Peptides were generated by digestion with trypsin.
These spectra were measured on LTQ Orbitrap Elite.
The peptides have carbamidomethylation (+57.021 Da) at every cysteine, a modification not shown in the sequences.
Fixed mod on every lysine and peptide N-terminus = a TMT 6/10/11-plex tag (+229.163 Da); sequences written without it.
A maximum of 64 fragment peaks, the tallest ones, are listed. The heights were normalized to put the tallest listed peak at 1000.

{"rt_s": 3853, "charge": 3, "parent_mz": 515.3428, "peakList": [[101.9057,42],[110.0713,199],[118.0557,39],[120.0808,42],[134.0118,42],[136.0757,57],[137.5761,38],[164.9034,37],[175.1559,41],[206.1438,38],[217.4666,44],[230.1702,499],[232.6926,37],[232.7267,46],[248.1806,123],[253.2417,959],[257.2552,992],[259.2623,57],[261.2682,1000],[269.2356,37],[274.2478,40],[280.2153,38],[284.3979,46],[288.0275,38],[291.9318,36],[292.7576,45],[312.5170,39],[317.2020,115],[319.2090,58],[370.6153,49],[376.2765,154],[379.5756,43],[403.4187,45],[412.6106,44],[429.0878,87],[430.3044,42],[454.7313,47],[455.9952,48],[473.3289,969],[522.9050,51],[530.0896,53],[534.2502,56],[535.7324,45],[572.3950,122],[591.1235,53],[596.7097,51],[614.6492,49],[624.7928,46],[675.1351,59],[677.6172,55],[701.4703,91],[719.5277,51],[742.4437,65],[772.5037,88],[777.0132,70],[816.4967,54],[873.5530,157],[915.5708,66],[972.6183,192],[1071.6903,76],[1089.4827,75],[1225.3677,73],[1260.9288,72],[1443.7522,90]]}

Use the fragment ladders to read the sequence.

A neutral mass of 1543.007 Da follows from the precursor at m/z 515.3428 with charge 3+.

y series (read from the C-terminus; start 19.018, water plus a proton):
y1 376.2765: +357.2587 = K(+229.16)
y2 473.3289: +97.0524 = P
y3 572.3950: +99.0661 = V
MH+ - last y ion: 971.62 = a gap, not read here

Reading from the N-terminal end, the b series starts at a proton (1.007):
b2 701.4703: +700.4630 = a gap that may be K(+229.16) + N, after taking off the terminal +229.16 (this step gives no order)
b3 772.5037: +71.0334 = A
b4 873.5530: +101.0493 = T
b5 972.6183: +99.0653 = V
b6 1071.6903: +99.0720 = V
Delta mass, final b ion to full peptide (MH+ minus water): 454.31 = a gap that may be K(+229.16) + P (this step gives no order)

What the steps support is [700.4630 Da]ATVVPK; they leave the rest open.

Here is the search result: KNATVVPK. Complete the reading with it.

700.4630 = [TMT6plex]-K[TMT6plex]N (calculated 700.464)
Calculated mass 1543.007 Da; observed 1543.007 Da.

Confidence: 0.99
Peak identities:
230.17,cleaved tag
376.28,y1
473.33,y2
572.40,y3
701.47,b2
772.50,b3
873.55,b4
972.62,b5
1071.69,b6